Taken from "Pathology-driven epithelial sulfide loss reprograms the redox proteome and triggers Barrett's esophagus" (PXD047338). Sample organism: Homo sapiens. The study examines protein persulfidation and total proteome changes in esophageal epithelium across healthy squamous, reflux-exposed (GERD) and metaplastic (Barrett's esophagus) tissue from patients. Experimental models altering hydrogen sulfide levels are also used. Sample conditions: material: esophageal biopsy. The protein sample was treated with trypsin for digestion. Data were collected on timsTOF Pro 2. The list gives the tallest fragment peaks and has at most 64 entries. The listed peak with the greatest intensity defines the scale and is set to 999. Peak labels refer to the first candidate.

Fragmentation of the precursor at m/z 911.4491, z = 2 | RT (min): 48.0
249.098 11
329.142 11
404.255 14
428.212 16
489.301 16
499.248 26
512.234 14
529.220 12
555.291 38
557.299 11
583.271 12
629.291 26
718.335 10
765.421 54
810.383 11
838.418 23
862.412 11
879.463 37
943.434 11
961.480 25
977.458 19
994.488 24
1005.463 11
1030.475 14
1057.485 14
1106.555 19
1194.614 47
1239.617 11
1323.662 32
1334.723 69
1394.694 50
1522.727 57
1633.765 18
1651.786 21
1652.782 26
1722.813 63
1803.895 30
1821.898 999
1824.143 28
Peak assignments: y5 at 555.291; y7 at 765.421; y8 at 879.463; y9 at 994.488; y11 at 1194.614; y12 at 1323.662; y13 at 1394.694; y14 at 1522.727; y15 at 1651.786; y16 at 1722.813; b4 at 428.212; b5 at 499.248; b9 at 943.434; b10 at 1057.485; y9-NH3 at 977.458; y15-H2O at 1633.765; precursor at 1821.898; internal-AEQ at 329.142; y15 isotope at 1652.782
Possible sequences:
- VAEQAESIDNPLHEAAK: very strong
Modified residues: none | Calculated mass: 1820.8905 Da | Share of listed intensity explained: 81% | Backbone bonds with an ion: 10 of 16 | Source protein: Osteoclast-stimulating factor 1 (OSTF1, Q92882) | Species: Homo sapiens | Residues the ladder does not order: S7-I8, P11-L12, H13-K17